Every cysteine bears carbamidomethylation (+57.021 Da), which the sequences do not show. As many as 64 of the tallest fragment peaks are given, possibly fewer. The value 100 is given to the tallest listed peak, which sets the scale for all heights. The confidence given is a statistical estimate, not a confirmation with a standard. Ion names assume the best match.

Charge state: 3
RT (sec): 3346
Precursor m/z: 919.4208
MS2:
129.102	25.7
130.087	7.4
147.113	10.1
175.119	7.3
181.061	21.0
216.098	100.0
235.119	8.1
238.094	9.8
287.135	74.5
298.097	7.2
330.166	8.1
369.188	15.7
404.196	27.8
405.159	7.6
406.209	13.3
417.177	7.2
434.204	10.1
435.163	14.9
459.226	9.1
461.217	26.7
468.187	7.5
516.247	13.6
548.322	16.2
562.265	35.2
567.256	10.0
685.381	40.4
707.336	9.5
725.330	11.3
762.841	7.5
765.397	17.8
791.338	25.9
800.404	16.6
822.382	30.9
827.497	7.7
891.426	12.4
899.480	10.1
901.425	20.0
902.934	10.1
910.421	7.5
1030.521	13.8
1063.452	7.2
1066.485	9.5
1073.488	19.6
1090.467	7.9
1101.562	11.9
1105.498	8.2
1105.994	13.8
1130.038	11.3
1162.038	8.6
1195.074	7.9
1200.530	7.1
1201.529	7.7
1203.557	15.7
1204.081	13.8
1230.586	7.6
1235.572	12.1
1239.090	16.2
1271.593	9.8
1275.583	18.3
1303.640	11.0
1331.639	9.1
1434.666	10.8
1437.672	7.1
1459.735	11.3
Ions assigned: y1-H2O+ (129.102), y1-NH3+ (130.087), y1+ (147.113), b2+ (216.098), b3+ (287.135), a4+ (406.209), b4-NH3+ (417.177), b4+ (434.204), y4+ (548.322), y5+ (685.381), b13++ (762.841), y6+ (800.404), y7+ (899.480), y15++ (902.934), y8+ (1030.521), y18-CH4SO++ (1073.488), y9+ (1101.562), y18++ (1105.498), y18++ M+1 (1105.994), y19-CH4SO++ (1130.038), y19++ (1162.038), y20++ (1235.572), y11+ (1303.640)
Best candidate: SQAFIEM(ox)ETREDAMAMVDHCLKK
Certainty: 99%
Calculated mass: 2755.2438 Da
Error: -1.2 ppm
Backbone bonds with an ion: 14 of 22
From protein: Matrin-3 (MATR3, P43243)
Protein positions: 533-555
Organism: Homo sapiens
Residues whose order the peaks leave open: S1-Q2, E6-E8, T9-D12, C20-K22

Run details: The sample was prepared from Homo sapiens. Peptides were generated by digestion with trypsin. These are HCD spectra.